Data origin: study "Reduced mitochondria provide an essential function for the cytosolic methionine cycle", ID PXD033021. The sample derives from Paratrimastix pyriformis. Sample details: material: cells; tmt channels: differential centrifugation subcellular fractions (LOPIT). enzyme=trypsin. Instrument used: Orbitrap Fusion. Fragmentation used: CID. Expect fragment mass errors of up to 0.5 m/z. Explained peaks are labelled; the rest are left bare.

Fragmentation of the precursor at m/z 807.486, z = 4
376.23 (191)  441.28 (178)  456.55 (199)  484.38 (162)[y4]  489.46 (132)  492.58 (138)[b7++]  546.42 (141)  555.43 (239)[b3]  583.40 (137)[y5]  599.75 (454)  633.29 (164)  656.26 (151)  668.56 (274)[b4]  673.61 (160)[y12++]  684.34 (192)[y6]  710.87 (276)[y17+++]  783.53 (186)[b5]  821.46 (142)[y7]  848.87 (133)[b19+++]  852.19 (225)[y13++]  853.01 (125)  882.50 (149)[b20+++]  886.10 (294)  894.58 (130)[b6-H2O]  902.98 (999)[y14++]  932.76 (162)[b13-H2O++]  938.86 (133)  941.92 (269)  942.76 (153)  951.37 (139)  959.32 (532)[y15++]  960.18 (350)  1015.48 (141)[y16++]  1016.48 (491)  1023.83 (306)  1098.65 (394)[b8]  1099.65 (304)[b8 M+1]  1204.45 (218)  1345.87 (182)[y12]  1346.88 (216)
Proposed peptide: (tmt)-ILVLDEADVLLTK(tmt)PNIAEHTVPLVR - 99%
Calculated mass: 3225.9106 Da
Source protein: RNA helicase (PAPYR_8073, A0ABQ8UBL3)
Residues: 175-199
Measured neutral mass: 3225.915 Da
Residues the ladder does not order: I1-V3, E6-A7, P14-E18, P22-R25